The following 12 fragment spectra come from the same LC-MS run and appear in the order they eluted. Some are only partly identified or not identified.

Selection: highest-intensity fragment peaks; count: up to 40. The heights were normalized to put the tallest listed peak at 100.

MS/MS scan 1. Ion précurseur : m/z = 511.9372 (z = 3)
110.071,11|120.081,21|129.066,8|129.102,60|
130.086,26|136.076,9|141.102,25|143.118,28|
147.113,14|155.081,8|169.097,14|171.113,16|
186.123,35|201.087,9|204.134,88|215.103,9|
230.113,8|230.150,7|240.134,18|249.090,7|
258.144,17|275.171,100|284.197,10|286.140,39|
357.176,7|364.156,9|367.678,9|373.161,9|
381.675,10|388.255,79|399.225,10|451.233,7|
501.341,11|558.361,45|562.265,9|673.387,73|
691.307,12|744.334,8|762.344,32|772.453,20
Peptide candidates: unidentified
Precursor neutral mass: 1532.790 Da

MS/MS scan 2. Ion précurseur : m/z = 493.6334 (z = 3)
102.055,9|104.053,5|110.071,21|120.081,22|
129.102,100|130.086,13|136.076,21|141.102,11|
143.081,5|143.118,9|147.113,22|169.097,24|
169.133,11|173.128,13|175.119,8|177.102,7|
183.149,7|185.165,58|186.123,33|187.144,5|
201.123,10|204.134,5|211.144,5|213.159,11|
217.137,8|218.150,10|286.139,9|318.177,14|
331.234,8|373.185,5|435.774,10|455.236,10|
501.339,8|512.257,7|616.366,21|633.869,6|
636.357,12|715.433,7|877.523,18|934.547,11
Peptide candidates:
#1 LVGFK[+57.0215]PIIVHGGGK (prob. 0.35)
Precursor neutral mass: 1477.878 Da
Fragment ions: imm H 110.071, imm F 120.081, y1-H2O 129.102, y1-NH3 130.086, y1 147.113, a2 185.165, y2-H2O 186.123, y2 204.134, b2 213.159, y4 318.177, y5 455.236, y12++ 633.869, y9 877.523

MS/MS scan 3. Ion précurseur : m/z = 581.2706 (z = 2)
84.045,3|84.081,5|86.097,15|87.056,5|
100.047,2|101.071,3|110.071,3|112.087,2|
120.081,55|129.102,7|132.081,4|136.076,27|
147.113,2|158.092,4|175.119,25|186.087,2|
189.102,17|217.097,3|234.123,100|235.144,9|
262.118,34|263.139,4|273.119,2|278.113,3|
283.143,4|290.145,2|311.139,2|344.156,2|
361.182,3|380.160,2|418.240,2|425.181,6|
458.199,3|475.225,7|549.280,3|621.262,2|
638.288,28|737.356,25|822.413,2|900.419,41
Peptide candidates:
#1 [+57.0215]-GFYVYNADR (prob. 0.70)
Precursor neutral mass: 1160.527 Da
Fragment ions: a1 87.056, imm R-NH3 112.087, imm F 120.081, imm Y 136.076, y1-NH3 158.092, y1 175.119, internal NA 186.087, a2 234.123, internal YV-CO 235.144, b2 262.118, internal YV 263.139, y2-NH3 273.119, internal YN 278.113, internal FY-CO 283.143, y2 290.145, internal FY 311.139, y3-NH3 344.156, y3 361.182, b3 425.181, y4-NH3 458.199, y4 475.225, y5-NH3 621.262, y5 638.288, y6 737.356, y7 900.419

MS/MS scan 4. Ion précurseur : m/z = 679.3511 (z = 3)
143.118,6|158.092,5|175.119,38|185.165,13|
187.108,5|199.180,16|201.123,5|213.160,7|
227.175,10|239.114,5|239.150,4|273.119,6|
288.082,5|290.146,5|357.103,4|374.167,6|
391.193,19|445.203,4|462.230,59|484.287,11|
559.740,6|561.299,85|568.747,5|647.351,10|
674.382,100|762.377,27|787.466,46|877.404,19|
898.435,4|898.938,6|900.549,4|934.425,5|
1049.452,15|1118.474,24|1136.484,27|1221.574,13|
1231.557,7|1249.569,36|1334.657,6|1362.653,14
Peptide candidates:
#1 VREVYDN[+0.9840]GDSLIIVATDR (prob. 0.99)
Precursor mass error: +4.5 ppm
Intensity explained: 96%
Precursor neutral mass: 2035.031 Da
Fragment ions: y1-NH3 158.092, y1 175.119, internal IV-CO 185.165, internal LI-CO 199.180, internal SL 201.123, internal IV 213.160, internal LI 227.175, b2-NH3 239.150, y2-NH3 273.119, internal DN[+0.9840]G 288.082, y2 290.146, y3-NH3 374.167, y3 391.193, y4-NH3 445.203, y4 462.230, b4 484.287, b10-H2O++ 559.740, y5 561.299, b10++ 568.747, b5 647.351, y6 674.382, b6 762.377, y7 787.466, b7 877.404, y8 900.549, b8 934.425, b9 1049.452, b10-H2O 1118.474, b10 1136.484, a11 1221.574, b11-H2O 1231.557, b11 1249.569, a12 1334.657, b12 1362.653

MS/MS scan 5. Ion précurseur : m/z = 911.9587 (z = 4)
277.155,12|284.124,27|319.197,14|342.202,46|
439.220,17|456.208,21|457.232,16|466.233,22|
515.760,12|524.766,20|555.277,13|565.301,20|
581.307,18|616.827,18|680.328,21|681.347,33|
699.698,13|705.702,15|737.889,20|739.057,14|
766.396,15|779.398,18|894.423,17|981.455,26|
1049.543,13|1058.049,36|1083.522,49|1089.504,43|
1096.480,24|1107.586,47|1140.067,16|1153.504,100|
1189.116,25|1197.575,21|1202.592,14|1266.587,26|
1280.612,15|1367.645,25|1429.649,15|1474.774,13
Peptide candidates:
#1 KPAPDMVHTALAELGKPADTAVYIGDSDVDVM[+15.9949]TAK via the M+2 peak (prob. 0.99)
Intensity explained: 78%
Precursor neutral mass: 3643.806 Da (M+2 peak)
Fragment ions: internal YI 277.155, internal APD 284.124, y3 319.197, internal PADTA 456.208, y4 466.233, b10-H2O++ 515.760, b10++ 524.766, internal PADTAV 555.277, y5 565.301, b11++ 581.307, b12++ 616.827, y6 680.328, b13++ 681.347, b21+++ 705.702, b14++ 737.889, b15++ 766.396, y7 779.398, y8 894.423, y9 981.455, b21-NH3++ 1049.543, b21++ 1058.049, y11-CH4SO 1089.504, y10 1096.480, b22++ 1107.586, y11 1153.504, b23++ 1189.116, y23-NH3++ 1197.575, y12-CH4SO 1202.592, y12 1266.587, y13 1429.649, b14 1474.774

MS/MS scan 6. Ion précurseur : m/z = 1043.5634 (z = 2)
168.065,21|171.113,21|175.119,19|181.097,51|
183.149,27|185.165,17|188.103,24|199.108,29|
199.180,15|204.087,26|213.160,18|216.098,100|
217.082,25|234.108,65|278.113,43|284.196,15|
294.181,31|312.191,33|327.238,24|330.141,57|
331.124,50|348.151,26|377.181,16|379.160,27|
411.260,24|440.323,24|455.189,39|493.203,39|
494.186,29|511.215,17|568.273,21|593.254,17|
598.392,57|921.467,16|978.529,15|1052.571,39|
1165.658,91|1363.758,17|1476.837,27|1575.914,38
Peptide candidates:
#1 KVVISAPAGNDLPTIVYNTN (prob. 0.99)
Precursor mass error: +0.8 ppm
Intensity explained: 88%
Precursor neutral mass: 2085.112 Da
Fragment ions: internal PT-CO 171.113, internal PT-H2O 181.097, internal VI-CO 185.165, internal PT 199.108, internal VI 213.160, y2-H2O 216.098, y2-NH3 217.082, y2 234.108, internal YN 278.113, internal LPT-H2O 294.181, internal LPT 312.191, b3 327.238, y3-H2O 330.141, y3-NH3 331.124, y3 348.151, internal VYN 377.181, internal YNT 379.160, internal PTIV 411.260, b4 440.323, internal PAGND 455.189, y4-H2O 493.203, y4-NH3 494.186, y4 511.215, internal PAGNDL 568.273, y5-NH3 593.254, b6 598.392, y8 921.467, b11 1052.571, b12 1165.658, b14 1363.758, b15 1476.837, b16 1575.914

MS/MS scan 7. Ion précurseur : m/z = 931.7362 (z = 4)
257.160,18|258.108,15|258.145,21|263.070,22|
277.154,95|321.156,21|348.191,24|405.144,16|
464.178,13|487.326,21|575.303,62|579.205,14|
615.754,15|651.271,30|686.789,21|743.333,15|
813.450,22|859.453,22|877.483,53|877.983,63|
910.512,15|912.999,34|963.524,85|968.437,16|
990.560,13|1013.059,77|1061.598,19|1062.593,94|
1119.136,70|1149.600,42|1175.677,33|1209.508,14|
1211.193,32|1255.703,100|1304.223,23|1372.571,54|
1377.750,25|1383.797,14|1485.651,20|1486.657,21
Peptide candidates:
#1 IYAGGYDDIM[+15.9949]DAAIIVVTAGANQKPGETRLDLVQK via the M+2 peak (prob. 0.90)
Intensity explained: 77%
Precursor neutral mass: 3722.916 Da (M+2 peak)
Fragment ions: y2-H2O 257.160, internal DAA 258.108, y2-NH3 258.145, internal M[+15.9949]D 263.070, b2 277.154, b3 348.191, internal M[+15.9949]DAA 405.144, y4 487.326, y14++ 813.450, y16++ 877.483, y16++ isotope 877.983, y17++ 912.999, y18++ 963.524, b9 968.437, y19++ 1013.059, y20++ 1062.593, y21++ 1119.136, y22++ 1175.677, y23++ 1211.193, y11 1255.703, y25++ 1304.223, b13 1372.571, y26++ 1377.750, y12 1383.797, b14 1485.651, b14 isotope 1486.657

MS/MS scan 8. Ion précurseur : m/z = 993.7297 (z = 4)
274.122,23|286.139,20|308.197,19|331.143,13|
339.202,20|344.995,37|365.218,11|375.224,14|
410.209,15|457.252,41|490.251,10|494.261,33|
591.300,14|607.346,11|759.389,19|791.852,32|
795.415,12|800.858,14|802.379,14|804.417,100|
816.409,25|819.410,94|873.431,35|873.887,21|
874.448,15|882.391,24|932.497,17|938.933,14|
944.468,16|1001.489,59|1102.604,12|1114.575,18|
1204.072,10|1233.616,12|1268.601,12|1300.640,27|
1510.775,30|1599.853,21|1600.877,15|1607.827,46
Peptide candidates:
#1 C[+57.0215]LGGTEC[+57.0215]GIHISDVTYIVEGSNPPIGELGAGGPATDIDK via the M+2 peak (prob. 0.80)
#2 C[+57.0215]LGGTEC[+57.0215]GIHISDVTYIVEGSN[+0.9840]PPIGELGAGGPATDIDK via the M+1 peak (prob. 0.10)
Precursor neutral mass: 3970.890 Da (M+2 peak)
Fragment ions for the leading candidate: b2 274.122, internal VEG 286.139, internal PPI 308.197, b3 331.143, internal PPIG 365.218, y3 375.224, y4 490.251, internal PPIGE 494.261, y5 591.300, internal PPIGEL 607.346, y7 759.389, b15-H2O++ 791.852, y17-H2O++ 795.415, b15++ 800.858, y17++ 804.417, y8 816.409, y9 873.431, b16++ 882.391, b17++ 938.933, y10 944.468, y11 1001.489, y12 1114.575, y14 1300.640, y16 1510.775, y17 1607.827

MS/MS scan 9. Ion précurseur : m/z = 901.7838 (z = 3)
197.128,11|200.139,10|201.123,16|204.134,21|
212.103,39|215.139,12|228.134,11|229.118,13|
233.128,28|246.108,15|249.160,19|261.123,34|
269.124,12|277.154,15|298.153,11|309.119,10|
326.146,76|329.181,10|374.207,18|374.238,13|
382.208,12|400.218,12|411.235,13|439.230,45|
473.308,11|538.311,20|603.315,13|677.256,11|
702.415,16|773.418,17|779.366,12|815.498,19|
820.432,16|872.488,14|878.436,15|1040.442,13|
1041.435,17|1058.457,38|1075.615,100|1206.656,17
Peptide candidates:
#1 SGTMGENPNGIPNNLMPYITQVAVGK via the M+1 peak (prob. 0.80)
Precursor neutral mass: 2702.330 Da (M+1 peak)
Fragment ions: y2 204.134, internal AVG 228.134, b3 246.108, internal PNG 269.124, internal NPN 326.146, internal TQV 329.181, internal PYI 374.207, y4 374.238, internal PNGI 382.208, internal TQVA 400.218, internal IPNN 439.230, y5 473.308, y10++ 538.311, internal PYITQ 603.315, b7 677.256, y7 702.415, y8 815.498, b11-H2O 1040.442, b11-NH3 1041.435, b11 1058.457, y10 1075.615, y11 1206.656

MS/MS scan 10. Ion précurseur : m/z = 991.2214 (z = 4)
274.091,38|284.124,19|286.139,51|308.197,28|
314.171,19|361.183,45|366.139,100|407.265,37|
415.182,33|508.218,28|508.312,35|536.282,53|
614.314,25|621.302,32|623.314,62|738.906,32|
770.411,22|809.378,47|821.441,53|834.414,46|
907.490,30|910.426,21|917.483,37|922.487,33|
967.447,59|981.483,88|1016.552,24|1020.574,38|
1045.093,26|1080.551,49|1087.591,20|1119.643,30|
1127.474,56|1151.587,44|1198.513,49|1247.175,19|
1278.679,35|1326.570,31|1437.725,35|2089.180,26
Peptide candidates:
#1 AEIQTALEDMAEAFKEDTGIELEVQAC[+57.0215]GTGESPYTR via the M+2 peak (prob. 0.90)
Intensity explained: 27%
Precursor neutral mass: 3960.856 Da (M+2 peak)
Fragment ions: b3 314.171, y4 536.282, b6 614.314, y5 623.314, y7 809.378, y8 910.426, y9 967.447, y10 1127.474, y11 1198.513, y12 1326.570

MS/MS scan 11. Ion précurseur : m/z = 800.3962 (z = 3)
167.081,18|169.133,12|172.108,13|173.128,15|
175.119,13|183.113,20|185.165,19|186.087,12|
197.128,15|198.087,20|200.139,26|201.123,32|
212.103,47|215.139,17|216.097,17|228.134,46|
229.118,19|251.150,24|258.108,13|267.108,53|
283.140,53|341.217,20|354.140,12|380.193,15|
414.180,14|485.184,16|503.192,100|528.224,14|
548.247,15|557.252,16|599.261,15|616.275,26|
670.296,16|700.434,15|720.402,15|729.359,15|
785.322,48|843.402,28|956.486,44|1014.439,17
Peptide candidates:
#1 ASAPGQMNAADLNTVLNLIHESM via the M+2 peak (prob. 0.85)
Intensity explained: 47%
Precursor neutral mass: 2398.167 Da (M+2 peak)
Fragment ions: b3-H2O 212.103, internal AAD 258.108, internal PGQ 283.140, internal LNL 341.217, internal HES 354.140, internal IHE 380.193, internal PGQM 414.180, y4-H2O 485.184, y4 503.192, internal PGQMN 528.224, internal PGQMNA 599.261, y5 616.275, y6 729.359, y7 843.402, y8 956.486, b11 1014.439

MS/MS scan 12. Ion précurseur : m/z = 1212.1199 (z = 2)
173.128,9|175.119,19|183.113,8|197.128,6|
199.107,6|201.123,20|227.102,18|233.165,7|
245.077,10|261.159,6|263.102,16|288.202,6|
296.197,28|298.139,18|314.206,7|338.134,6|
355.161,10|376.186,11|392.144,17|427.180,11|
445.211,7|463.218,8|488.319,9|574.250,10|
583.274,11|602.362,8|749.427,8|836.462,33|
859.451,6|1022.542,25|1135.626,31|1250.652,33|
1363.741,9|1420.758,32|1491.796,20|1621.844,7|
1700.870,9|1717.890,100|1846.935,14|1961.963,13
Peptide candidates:
#1 LSIFDEPEAGIDLWSFNSLIR via the M+1 peak (prob. 0.99)
Intensity explained: 94%
Precursor neutral mass: 2422.225 Da (M+1 peak)
Fragment ions: a2 173.128, y1 175.119, b2-H2O 183.113, internal EP-CO 199.107, b2 201.123, internal EP 227.102, internal IF-CO 233.165, internal DE 245.077, internal IF 261.159, internal FD 263.102, y2 288.202, b3-H2O 296.197, internal PEA 298.139, b3 314.206, internal PEAG 355.161, internal IFD 376.186, internal FDE 392.144, internal EPEA 427.180, internal SIFD 463.218, y4 488.319, internal PEAGID 583.274, y5 602.362, y6 749.427, y7 836.462, y15++ 859.451, y8 1022.542, y9 1135.626, y10 1250.652, y11 1363.741, y12 1420.758, y13 1491.796, y15-NH3 1700.870, y15 1717.890, y16 1846.935, y17 1961.963

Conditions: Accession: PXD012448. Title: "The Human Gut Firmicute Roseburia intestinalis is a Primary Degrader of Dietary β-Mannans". Material from Roseburia intestinalis L1-82 was analysed. Sample conditions: strain: L1-82; genome: PRJNA30005; medium: YCFA with 0.5% glucose; time: mid-exponential phase. enzyme=trypsin. The mass spectrometer used was Q Exactive, with HCD as the fragmentation method.